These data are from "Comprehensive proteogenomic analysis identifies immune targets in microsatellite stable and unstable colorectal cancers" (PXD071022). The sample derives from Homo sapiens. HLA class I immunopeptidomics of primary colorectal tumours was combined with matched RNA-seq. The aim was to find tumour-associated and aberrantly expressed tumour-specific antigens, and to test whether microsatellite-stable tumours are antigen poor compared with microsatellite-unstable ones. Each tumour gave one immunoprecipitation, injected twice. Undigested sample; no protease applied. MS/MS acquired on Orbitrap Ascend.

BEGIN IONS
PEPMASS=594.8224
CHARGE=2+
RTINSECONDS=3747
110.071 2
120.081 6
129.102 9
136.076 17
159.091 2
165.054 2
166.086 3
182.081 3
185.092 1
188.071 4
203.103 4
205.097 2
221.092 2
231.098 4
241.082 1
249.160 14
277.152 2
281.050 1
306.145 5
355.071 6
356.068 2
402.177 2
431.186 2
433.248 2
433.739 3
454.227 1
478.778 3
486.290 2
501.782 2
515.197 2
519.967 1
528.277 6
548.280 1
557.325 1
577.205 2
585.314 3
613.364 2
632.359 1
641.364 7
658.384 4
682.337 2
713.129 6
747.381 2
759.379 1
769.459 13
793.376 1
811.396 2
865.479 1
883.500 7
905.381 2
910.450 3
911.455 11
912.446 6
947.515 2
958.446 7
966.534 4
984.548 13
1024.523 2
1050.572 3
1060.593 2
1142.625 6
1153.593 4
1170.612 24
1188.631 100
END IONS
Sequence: RELELKNTW
Chance of being right: 99%
PTMs: none
Elemental formula: C53H85N15O16
Monoisotopic mass: 1187.6299 Da
Backbone bonds with an ion: 5 of 8
From protein: Proline-rich protein PRCC (PRCC, Q92733)
Residues: 467-475
Organism: Homo sapiens
Order not fixed by the main ion series: R1-E4
Labelled peaks:
1188.631  prec
984.548  b8
769.459  b6
641.364  b5
883.500  b7
528.277  b4
306.145  y2
966.534  b8-18
433.739  b7-17(2+)
159.091  imm W
205.097  y1
402.177  y3-18
613.364  a5
433.248  b7-18(2+)
548.280  y4